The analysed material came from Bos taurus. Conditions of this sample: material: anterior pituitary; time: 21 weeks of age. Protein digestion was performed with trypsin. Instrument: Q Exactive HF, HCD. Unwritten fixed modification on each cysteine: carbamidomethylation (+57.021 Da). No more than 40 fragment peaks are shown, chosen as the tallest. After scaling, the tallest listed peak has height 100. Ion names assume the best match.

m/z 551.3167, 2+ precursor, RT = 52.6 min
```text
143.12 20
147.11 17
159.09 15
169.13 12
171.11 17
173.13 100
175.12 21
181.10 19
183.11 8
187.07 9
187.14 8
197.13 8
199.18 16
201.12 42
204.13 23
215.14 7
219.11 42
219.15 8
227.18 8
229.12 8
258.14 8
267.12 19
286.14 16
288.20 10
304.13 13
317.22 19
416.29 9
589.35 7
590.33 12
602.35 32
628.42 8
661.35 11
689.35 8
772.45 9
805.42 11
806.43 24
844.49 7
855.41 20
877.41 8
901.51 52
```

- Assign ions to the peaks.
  [(175.12, "y1"), (288.20, "y2"), (628.42, "y5"), (844.49, "y7"), (901.51, "y8"), (201.12, "b2"), (258.14, "b3"), (183.11, "b2-H2O"), (173.13, "a2")]

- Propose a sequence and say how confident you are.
  * SLGSENLLLR	0.99

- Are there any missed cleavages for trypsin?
  It has none.

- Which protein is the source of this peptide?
  Phospholipid-transporting ATPase (ATP11A, A0A3Q1M9T8), residues 244 to 253.

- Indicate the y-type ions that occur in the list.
  y1, y2, y5, y7 and y8.

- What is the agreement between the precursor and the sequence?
  m/z calculated: 551.3168. Resulting error: -0.1 ppm.